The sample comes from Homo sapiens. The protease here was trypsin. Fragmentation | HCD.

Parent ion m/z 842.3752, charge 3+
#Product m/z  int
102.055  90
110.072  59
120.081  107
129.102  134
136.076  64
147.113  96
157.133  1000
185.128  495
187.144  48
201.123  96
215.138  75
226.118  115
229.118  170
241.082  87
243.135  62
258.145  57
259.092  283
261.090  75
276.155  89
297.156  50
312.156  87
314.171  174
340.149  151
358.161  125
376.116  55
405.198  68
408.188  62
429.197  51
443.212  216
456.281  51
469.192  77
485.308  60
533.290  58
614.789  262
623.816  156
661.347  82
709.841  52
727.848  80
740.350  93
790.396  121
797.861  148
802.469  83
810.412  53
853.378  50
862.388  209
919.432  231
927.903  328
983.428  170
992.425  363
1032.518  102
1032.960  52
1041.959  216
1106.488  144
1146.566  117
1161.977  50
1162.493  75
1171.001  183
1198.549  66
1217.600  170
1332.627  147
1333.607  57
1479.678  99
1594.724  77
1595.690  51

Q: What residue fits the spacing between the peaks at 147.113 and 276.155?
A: The two peaks differ by 129.042; this matches glutamate (E), residue mass 129.043.

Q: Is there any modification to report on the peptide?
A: None to report.

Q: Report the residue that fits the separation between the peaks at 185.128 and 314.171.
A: The gap comes to 129.043. The residue that fits is glutamate (E), residue mass 129.043.

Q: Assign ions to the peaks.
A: imm(E) at 102.06; imm(F) at 120.08; y1-H2O+ at 129.10; y1+ at 147.11; a2+ at 157.13; b2+ at 185.13; internal-EV-CO at 201.12; internal-IE-CO at 215.14; internal-EV at 229.12; internal-EE-H2O at 241.08; internal-IE at 243.14; y2-H2O+ at 258.15; internal-EE at 259.09; internal-EM at 261.09; y2+ at 276.16; b3+ at 314.17; internal-EEV-H2O at 340.15; internal-EEV at 358.16; internal-MED at 376.12; y3+ at 405.20; b4+ at 443.21; y4+ at 533.29; y5+ at 661.35; y12++ at 740.35; y6+ at 790.40; y13++ at 797.86; y14-H2O++ at 853.38; y14++ at 862.39; y7+ at 919.43; y15++ at 927.90; y16-H2O++ at 983.43; y16++ at 992.43; y8+ at 1032.52; y17-H2O++ at 1032.96; y17++ at 1041.96; y18++ at 1106.49; y9+ at 1146.57; y19-NH3++ at 1162.49; y19++ at 1171.00; y10+ at 1217.60; y11+ at 1332.63; y12+ at 1479.68; y13+ at 1594.72

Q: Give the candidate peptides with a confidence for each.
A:
- AIEEVEMEDFDANIEEQKEEK (firm, 99%)

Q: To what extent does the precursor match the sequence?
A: The deviation from the calculated m/z of 842.3794 is -5.0 ppm.

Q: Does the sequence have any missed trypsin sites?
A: 1 found, after K18.

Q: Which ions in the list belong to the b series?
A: b2, b3 and b4.